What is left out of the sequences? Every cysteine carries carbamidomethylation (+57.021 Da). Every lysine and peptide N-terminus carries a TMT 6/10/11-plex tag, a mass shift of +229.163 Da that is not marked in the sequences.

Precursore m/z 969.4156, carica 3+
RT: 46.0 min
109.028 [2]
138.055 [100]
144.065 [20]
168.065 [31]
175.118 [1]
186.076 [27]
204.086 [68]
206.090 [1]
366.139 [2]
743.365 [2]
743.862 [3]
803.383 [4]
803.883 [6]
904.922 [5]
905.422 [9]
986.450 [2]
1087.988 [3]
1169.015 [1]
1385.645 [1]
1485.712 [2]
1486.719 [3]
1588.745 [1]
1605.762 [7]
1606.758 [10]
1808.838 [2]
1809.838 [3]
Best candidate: no confident match
Precursor neutral mass: 2905.225 Da

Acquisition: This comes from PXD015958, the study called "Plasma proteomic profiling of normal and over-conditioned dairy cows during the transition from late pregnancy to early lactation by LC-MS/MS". The origin of the sample is Bos taurus. Recorded for this sample: strain: Holstein; material: blood plasma. Proteins were digested with trypsin. Acquired on Q Exactive Plus.